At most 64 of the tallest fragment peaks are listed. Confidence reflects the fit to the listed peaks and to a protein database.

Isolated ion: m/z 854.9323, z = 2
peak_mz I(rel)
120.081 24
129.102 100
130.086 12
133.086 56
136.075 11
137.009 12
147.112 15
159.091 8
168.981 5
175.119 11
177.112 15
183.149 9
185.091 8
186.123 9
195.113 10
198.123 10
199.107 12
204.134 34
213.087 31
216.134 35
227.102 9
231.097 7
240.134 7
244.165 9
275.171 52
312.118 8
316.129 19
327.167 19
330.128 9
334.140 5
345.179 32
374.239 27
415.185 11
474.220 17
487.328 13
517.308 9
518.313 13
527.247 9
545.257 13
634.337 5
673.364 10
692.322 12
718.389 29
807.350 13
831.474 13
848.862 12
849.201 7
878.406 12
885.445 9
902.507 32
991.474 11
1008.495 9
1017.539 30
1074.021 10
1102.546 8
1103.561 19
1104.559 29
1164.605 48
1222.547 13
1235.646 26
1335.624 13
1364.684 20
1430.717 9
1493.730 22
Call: SKEEAFDAICQLVAGK (99%)
Molecular formula: C74H121N19O25S; Calculated monoisotopic mass: 1707.8502 Da; Precursor mass error: -0.1 ppm; Intensity explained: 65%; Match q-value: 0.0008; Source protein: Tubulin polymerization-promoting protein family member 3 (TPPP3, A0A5F8APG9); Location: 91-106; Organism: Macaca mulatta; Observed mass: 1707.850 Da
Matched peaks: Imm-F at 120.081, y1-H2O at 129.102, y1-NH3 at 130.086, y1 at 147.112, y2-H2O at 186.123, b2-H2O at 198.123, b2-NH3 at 199.107, y2 at 204.134, b2 at 216.134, y3 at 275.171, internal-EEA-H2O at 312.118, b3-H2O at 327.167, internal-EEA at 330.128, internal-AFD at 334.140, b3 at 345.179, y4 at 374.239, b4 at 474.220, y5 at 487.328, b5-H2O at 527.247, b5 at 545.257, b6 at 692.322, y7 at 718.389, b7 at 807.350, y8 at 831.474, y9 at 902.507, b9 at 991.474, y10 at 1017.539, y11 at 1164.605, b11 at 1222.547, y12 at 1235.646, b12 at 1335.624, y13 at 1364.684, y14 at 1493.730

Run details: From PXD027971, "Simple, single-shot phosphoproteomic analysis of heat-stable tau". Organisms in this study: Macaca mulatta and Rattus norvegicus. The sample: material: dorsolateral prefrontal cortex; time: 25.3 years of age; age group: aged; extract: heat-stable fraction, total lysate (unenriched). The protein sample was treated with trypsin for digestion. Data were collected on Q Exactive.